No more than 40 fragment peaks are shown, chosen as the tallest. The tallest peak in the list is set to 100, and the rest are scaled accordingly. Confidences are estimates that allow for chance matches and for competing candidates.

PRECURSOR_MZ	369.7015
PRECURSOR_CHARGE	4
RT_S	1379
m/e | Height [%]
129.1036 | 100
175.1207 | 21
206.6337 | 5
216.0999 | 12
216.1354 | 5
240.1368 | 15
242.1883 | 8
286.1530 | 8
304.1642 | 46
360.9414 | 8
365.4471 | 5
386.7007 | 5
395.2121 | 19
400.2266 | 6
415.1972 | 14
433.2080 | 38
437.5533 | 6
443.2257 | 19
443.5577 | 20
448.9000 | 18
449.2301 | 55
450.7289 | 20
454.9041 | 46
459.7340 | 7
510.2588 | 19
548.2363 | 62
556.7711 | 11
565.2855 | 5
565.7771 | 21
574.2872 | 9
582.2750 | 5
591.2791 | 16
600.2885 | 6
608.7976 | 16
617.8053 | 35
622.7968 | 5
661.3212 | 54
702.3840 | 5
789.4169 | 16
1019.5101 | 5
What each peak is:
175.1207 y1
304.1642 y2
433.2080 y3
548.2363 y4
661.3212 y5
789.4169 y6
395.2121 y6 2+
459.7340 y7 2+
1019.5101 y8
510.2588 y8 2+
574.2872 y9 2+
617.8053 y10 2+
454.9041 y11 3+
242.1883 b2
286.1530 y2-H2O
415.1972 y3-H2O
386.7007 y6-NH3 2+
450.7289 y7-H2O 2+
565.2855 y9-H2O 2+
565.7771 y9-NH3 2+
608.7976 y10-H2O 2+
365.4471 precursor-NH3 4+
216.0999 internal SQ
216.1354 internal KS
Peptide: LKSQTEKLDEER (99%)
Mods: none; Molecular formula: C61H106N18O24; Theoretical neutral mass: 1474.7627 Da; From protein: Rab11 family-interacting protein 4 (RAB11FIP4, Q86YS3); Organism: Homo sapiens; Residues whose order the peaks leave open: none

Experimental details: The sample analysed here came from Homo sapiens. Cleavage enzyme: trypsin. The experiment used HCD for fragmentation.